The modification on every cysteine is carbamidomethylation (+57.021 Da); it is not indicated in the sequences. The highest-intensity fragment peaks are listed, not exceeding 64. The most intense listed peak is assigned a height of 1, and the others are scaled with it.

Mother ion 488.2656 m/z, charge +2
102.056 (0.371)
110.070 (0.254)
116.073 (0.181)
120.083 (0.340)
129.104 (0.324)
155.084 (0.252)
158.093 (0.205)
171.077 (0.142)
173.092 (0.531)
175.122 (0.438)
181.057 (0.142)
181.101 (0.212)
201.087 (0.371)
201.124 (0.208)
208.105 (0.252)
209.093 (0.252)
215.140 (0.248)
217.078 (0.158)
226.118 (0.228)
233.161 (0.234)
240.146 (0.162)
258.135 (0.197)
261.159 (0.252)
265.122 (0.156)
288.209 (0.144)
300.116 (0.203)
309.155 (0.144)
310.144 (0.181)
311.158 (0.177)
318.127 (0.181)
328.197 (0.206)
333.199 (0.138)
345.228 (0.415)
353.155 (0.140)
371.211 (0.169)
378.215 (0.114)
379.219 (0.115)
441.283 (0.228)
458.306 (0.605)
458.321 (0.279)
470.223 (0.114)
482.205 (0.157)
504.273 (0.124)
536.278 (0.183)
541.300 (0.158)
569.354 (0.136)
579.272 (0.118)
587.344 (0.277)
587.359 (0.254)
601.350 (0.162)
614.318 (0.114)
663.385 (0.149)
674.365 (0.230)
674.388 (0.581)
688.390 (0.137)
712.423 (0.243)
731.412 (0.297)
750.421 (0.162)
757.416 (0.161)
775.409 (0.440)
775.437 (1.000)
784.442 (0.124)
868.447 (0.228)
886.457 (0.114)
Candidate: AETSELGLR (90%)
Explained intensity: 39%; Protein match: Rootletin (Crocc, Q8CJ40); Residues the ladder does not order: A1-E2
Assigned peaks:
- 102.06: imm(E)
- 158.09: y1-NH3
- 173.09: a2
- 175.12: y1
- 201.09: b2
- 288.21: y2
- 328.20: y3-NH3
- 345.23: y3
- 379.22: y7-H2O++
- 441.28: y4-NH3
- 458.31: y4
- 569.35: y5-H2O
- 587.34: y5
- 674.39: y6
- 757.42: y7-H2O
- 775.44: y7
- 886.46: y8-H2O

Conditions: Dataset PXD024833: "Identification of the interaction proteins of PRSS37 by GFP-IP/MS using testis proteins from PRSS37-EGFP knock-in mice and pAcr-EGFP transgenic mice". Sampled organism(s): Mus musculus. The study seeks interaction partners of the testis serine protease PRSS37. GFP immunoprecipitations from testis lysates of PRSS37-EGFP knock-in heterozygous mice (three) were compared with those from pAcr-EGFP transgenic mice (three), which served as negative controls for nonspecific binding to anti-GFP beads. The digest was prepared with trypsin. What were the spectra measured on? TripleTOF 5600.